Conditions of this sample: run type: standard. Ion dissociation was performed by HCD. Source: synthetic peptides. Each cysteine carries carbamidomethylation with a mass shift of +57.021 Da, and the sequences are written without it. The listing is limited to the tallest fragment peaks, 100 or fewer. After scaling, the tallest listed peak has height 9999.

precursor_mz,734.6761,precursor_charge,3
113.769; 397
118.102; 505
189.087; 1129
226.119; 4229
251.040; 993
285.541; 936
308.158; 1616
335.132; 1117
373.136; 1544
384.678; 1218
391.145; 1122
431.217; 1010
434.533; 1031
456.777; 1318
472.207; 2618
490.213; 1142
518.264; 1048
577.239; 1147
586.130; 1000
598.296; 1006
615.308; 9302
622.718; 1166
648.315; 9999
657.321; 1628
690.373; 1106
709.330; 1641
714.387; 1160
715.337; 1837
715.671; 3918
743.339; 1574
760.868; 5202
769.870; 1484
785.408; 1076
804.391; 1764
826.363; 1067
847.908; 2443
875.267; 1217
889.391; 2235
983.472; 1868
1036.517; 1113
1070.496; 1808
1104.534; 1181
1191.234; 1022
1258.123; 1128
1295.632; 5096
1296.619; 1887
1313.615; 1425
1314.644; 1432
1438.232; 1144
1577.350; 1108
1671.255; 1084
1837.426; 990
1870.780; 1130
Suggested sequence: TSDSVSSPQPGASDTAVPEQNK - 0.90
Modified residues: none
Formula: C89H144N26O39
Theoretical neutral mass: 2201.0084 Da
Cleavages seen: 10 of 21
Observed mass: 2201.006 Da
Order not fixed by the main ion series: T1-S2, D3-S4, P8-Q9, P10-T15, E19-K22
Peak identities: 189.087 b2 | 226.119 int(PQ) | 308.158 y5^2 | 373.136 b4-18 | 391.145 b4 | 472.207 b5-18 | 490.213 b5 | 518.264 y4 | 577.239 b6 | 615.308 y5 | 648.315 y13-18^2 | 657.321 y13^2 | 714.387 y6 | 760.868 y15-18^2 | 769.870 y15^2 | 785.408 y7 | 804.391 y16-18^2 | 847.908 y17-18^2 | 889.391 b9 | 983.472 y9-18 | 1070.496 y10-18 | 1295.632 y13-18 | 1296.619 y13-17 | 1313.615 y13